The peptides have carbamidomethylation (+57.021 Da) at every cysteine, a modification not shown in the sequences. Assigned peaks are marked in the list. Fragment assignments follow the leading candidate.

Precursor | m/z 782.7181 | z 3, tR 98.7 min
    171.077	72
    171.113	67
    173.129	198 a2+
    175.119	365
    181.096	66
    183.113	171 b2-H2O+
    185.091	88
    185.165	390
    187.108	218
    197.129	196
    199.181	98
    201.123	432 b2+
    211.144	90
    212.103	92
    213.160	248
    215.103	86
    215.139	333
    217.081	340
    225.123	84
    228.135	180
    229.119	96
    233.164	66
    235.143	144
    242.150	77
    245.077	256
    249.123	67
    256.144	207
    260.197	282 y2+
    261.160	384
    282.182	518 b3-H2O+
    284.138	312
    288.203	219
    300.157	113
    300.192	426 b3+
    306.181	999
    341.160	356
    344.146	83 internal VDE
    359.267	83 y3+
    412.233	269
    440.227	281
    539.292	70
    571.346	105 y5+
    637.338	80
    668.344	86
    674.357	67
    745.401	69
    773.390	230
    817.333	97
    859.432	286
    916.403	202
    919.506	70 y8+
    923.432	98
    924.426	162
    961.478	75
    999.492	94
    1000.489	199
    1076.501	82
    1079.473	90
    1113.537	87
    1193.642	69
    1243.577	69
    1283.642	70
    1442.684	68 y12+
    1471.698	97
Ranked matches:
* LSVLVDEFCSEFHPNPDVLK selected as M+1: low
Neutral mass: 2345.132 Da (M+1 peak)

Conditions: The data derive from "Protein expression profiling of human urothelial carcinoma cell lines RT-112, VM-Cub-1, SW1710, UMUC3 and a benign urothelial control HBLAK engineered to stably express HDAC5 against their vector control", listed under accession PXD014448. The sample analysed here came from Homo sapiens. Peptides were produced with trypsin as the protease. The spectra come from Q Exactive, and fragmentation was by HCD.